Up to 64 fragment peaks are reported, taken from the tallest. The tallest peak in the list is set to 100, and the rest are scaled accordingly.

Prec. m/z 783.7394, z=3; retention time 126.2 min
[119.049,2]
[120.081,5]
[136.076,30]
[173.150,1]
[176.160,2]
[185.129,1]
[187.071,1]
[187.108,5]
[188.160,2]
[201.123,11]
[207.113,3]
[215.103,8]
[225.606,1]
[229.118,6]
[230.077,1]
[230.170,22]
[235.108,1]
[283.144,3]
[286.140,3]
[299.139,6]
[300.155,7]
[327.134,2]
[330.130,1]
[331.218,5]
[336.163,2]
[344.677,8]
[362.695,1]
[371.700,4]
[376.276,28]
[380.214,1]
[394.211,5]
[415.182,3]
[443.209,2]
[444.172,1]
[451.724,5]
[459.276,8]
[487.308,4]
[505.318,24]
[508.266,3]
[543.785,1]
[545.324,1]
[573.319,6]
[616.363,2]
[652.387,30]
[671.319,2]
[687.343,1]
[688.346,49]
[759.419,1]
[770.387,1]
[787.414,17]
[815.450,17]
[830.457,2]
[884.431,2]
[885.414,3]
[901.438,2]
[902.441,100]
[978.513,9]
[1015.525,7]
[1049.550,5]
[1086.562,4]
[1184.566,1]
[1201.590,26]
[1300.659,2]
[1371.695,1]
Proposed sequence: [+229.1629]-TQNDVDIADVAYYFEK[+229.1629]
How sure: 99%
PTMs: a TMT 6/10/11-plex tag on the N-terminus and a TMT 6/10/11-plex tag on K16
Monoisotopic mass: 2348.1942 Da
Error: +0.9 ppm
Matched intensity: 90%
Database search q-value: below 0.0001
Protein: Epithelial cell adhesion molecule (EPCAM, P16422)
Residues: 203-218
Species: Homo sapiens
Stretches of unproven order: none
Fragment assignments: 376.276 = y1, 505.318 = y2, 652.387 = y3, 815.450 = y4, 978.513 = y5, 1049.550 = y6, 331.218 = b1, 459.276 = b2, 573.319 = b3, 688.346 = b4, 787.414 = b5, 902.441 = b6, 1015.525 = b7, 1086.562 = b8, 1201.590 = b9, 1300.659 = b10, 1371.695 = b11, 487.308 = y2-H2O, 671.319 = b4-NH3, 770.387 = b5-NH3, 884.431 = b6-H2O, 885.414 = b6-NH3, 1184.566 = b9-NH3, 545.324 = a3, 759.419 = a5, 185.129 = internal IA, 187.071 = internal AD, 187.108 = internal DV-CO, 201.123 = internal DI-CO, 207.113 = internal AY-CO, 215.103 = internal DV, 229.118 = internal DI, 230.077 = internal ND, 235.108 = internal AY, 286.140 = internal ADV, 299.139 = internal YY-CO, 300.155 = internal DIA, 327.134 = internal YY, 330.130 = internal DVD, 415.182 = internal DIAD, 444.172 = internal NDVD, 120.081 = imm F, 136.076 = imm Y, 230.170 = intact tag

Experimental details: The sample was obtained from Homo sapiens. Sample conditions: run type: fraction series; material: cells; fraction: 3. Enzyme: trypsin. Run on Q Exactive HF, fragmented with HCD.